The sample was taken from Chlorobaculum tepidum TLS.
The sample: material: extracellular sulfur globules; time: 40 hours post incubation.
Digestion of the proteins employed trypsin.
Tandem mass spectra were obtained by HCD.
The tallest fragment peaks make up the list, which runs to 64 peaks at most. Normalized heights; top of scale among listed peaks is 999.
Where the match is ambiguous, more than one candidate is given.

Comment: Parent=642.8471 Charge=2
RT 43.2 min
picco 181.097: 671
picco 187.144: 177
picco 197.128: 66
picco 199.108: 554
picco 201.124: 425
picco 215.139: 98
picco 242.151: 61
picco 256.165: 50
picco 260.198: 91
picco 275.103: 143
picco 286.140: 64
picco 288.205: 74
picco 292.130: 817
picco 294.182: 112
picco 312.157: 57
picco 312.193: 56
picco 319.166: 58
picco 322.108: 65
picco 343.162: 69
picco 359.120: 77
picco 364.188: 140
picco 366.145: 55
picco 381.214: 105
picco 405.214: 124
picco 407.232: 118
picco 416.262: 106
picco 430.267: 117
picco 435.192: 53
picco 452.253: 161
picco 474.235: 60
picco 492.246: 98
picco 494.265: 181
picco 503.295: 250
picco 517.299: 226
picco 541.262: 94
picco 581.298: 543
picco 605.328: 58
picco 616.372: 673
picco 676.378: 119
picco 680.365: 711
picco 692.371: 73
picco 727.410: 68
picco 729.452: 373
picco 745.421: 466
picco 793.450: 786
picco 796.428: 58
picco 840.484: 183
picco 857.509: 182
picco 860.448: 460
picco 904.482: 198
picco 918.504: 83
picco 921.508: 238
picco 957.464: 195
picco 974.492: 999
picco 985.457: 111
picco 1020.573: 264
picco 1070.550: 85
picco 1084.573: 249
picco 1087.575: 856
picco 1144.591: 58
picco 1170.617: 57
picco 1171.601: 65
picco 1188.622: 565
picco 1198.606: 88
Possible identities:
1. SIYQLVSSM[Oxidation]IK [0.99]
Modifications: oxidation on M9; Elemental formula: C57H97N13O18S; Theoretical neutral mass: 1283.6795 Da; Precursor error: +0.1 ppm; Protein's organism: Chlorobaculum tepidum; Observed mass: 1283.680 Da
Identified fragments: {"201.124": "b2", "260.198": "y2", "322.108": "internal-SSM[Oxidation]", "364.188": "b3", "405.214": "internal-IYQ", "407.232": "y3", "430.267": "y4-64", "435.192": "internal-SSM[Oxidation]I", "452.253": "y8-18(2+)", "474.235": "b4-18", "492.246": "b4", "494.265": "y4", "517.299": "y5-64", "581.298": "y5", "605.328": "b5", "680.365": "y6", "729.452": "y7-64", "793.450": "y7", "857.509": "y8-64", "860.448": "b8-18", "904.482": "y8-17", "921.508": "y8", "1020.573": "y9-64", "1084.573": "y9"}